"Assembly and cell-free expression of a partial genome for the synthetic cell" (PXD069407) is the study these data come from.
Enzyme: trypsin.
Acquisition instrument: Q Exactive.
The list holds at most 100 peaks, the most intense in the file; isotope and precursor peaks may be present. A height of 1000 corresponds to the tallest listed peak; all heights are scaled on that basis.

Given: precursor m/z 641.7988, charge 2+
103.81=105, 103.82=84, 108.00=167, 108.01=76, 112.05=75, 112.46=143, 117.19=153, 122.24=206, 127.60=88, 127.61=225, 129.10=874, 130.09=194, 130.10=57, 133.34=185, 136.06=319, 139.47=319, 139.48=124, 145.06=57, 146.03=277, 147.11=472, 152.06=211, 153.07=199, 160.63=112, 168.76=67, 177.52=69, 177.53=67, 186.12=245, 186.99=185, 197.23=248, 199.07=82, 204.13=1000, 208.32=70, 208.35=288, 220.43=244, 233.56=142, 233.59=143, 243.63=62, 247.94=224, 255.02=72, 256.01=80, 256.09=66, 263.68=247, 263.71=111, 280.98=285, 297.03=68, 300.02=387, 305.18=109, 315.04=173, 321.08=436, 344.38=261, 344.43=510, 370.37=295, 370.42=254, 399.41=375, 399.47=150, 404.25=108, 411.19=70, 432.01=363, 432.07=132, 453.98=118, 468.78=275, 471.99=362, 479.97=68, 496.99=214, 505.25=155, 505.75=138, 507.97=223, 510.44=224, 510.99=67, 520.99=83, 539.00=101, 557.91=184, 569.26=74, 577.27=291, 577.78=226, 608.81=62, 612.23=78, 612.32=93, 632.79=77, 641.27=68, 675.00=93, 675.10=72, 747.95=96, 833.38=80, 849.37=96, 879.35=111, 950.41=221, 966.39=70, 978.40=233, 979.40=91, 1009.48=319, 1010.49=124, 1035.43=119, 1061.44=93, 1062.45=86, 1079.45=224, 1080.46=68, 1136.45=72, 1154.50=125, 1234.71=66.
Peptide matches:
1. SRVC[Glutathione]QVTGK (moderate, 75%)
2. another sequence or form (very weak, 25%)
Peaks accounted for:
204.13	y2+
129.10	y1-H2O+
147.11	y1+
186.12	y2-H2O+
978.40	b6+
1079.45	b7+
950.41	a6+
130.09	y1-NH3+
879.35	b5+
305.18	y3+
404.25	y4+
1061.44	b7-H2O+
979.40	b6+ 13C
1062.45	b7-H2O+ 13C
632.79	precursor-H2O++
1080.46	b7+ 13C
130.10	y1-H2O+ 13C